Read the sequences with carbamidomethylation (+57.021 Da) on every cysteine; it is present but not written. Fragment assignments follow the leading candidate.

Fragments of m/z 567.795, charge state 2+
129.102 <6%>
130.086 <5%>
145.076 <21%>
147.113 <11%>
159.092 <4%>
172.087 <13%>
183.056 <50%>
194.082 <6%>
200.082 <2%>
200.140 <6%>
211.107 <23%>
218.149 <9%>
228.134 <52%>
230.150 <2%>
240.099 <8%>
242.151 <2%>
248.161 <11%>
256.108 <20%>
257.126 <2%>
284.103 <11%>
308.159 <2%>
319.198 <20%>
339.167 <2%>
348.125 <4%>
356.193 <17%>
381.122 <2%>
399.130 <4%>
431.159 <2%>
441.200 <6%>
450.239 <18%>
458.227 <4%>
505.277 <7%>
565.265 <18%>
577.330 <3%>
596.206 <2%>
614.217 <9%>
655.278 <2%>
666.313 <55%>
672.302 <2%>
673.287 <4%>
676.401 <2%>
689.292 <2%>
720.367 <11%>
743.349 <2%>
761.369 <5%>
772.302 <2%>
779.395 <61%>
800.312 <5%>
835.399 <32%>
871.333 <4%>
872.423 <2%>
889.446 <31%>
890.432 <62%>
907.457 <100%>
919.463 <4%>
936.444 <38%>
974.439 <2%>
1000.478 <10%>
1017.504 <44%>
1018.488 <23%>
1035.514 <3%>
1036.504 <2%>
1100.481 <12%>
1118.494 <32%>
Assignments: {"y1-18": 129.102, "y1-17": 130.086, "y1": 147.113, "a2": 200.140, "b2-17": 211.107, "y2": 218.149, "b2": 228.134, "QL internal": 242.151, "QQ internal": 257.126, "y3": 319.198, "b3-17": 339.167, "TDM internal": 348.125, "b3": 356.193, "y4": 450.239, "QLTD internal": 458.227, "y5": 565.265, "y6": 666.313, "y7": 779.395, "y8-18": 889.446, "y8-17": 890.432, "y8": 907.457, "y9-18": 1017.504, "y9-17": 1018.488, "y9": 1035.514}
Match: VQQLTDMTAK
Chance of being right: 0.99
Mods: none
Molecular formula: C47H83N13O17S
Monoisotopic mass: 1133.5751 Da
Explained intensity: 62%
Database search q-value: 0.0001
Protein match: Tumor suppressor candidate 3 (LOC113506805, A0A7E5WY92)
Protein positions: 31-40
Organism: Trichoplusia ni
Measured neutral mass: 1133.575 Da
Stretches of unproven order: none

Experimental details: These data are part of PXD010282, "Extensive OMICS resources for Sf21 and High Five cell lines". Species listed for the study: Spodoptera frugiperda and Trichoplusia ni. Sample conditions: strain: High Five; material: cells; extract: tryptic peptides, high pH reversed-phase prefractionated; method: MaxQuant Andromeda peak list, HCD FTMS. Peptides were produced with trypsin as the protease. Note that fragments of known charge are reported as if singly charged.